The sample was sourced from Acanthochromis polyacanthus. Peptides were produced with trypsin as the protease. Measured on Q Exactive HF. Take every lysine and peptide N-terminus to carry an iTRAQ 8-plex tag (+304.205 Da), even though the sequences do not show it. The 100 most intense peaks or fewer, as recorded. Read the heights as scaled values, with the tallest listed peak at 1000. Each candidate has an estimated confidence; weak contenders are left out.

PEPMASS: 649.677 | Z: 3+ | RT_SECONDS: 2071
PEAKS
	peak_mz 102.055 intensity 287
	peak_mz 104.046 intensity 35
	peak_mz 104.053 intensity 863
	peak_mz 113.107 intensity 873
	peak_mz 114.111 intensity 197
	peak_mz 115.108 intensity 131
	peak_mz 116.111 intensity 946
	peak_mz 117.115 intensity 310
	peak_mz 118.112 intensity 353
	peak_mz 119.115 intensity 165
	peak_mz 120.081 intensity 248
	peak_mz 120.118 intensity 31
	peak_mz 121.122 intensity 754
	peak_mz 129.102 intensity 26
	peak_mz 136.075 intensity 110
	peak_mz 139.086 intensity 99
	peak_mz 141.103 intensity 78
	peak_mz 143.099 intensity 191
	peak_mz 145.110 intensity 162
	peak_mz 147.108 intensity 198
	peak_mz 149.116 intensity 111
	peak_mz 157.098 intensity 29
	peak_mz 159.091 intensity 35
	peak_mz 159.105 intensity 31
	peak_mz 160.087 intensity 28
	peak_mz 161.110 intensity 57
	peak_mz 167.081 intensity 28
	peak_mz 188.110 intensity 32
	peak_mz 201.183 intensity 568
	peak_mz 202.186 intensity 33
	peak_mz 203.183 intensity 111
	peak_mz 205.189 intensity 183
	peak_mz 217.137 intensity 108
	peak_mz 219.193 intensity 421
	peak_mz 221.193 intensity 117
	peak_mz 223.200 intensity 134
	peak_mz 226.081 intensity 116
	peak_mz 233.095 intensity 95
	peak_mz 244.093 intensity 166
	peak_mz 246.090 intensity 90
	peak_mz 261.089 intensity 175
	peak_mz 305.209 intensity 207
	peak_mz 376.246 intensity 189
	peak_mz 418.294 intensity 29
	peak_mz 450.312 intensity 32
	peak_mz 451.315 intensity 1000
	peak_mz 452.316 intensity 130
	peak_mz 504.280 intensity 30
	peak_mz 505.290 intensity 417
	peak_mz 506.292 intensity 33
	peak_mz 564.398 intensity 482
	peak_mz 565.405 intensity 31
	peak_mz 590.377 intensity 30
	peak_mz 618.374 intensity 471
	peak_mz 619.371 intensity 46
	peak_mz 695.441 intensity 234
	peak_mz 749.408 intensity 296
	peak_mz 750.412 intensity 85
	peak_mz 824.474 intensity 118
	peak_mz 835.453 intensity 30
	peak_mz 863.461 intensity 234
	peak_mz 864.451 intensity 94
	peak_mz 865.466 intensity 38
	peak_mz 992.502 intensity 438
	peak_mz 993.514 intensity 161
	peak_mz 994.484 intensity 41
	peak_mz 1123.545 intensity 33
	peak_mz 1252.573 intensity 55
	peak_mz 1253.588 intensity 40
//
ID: AELMNEMEMLK, confident
PTMs: only the fixed ones
Formula: C69[13C]14H143N19[15N]2O25S3
Theoretical neutral mass: 1946.0137 Da
Explained intensity: 74%
Measured neutral mass: 1946.009 Da
Order not fixed by the main ion series: none
Peaks accounted for: 102.055 is E immonium; 104.053 is M immonium; 113.107 is tag reporter; 114.111 is tag reporter; 115.108 is tag reporter; 116.111 is tag reporter; 117.115 is tag reporter; 118.112 is tag reporter; 119.115 is tag reporter; 120.118 is tag reporter; 121.122 is tag reporter; 226.081 is int(NE-H2O); 233.095 is int(EM-CO); 244.093 is int(NE); 246.090 is int(MN); 261.089 is int(EM); 305.209 is cleaved tag; 376.246 is b1; 451.315 is y1; 452.316 is y1 13C; 505.290 is b2; 506.292 is b2 13C; 564.398 is y2; 565.405 is y2 13C; 590.377 is a3; 618.374 is b3; 619.371 is b3 13C; 695.441 is y3; 749.408 is b4; 750.412 is b4 13C; 824.474 is y4; 863.461 is b5; 992.502 is b6; 993.514 is b6 13C; 1123.545 is b7; 1252.573 is b8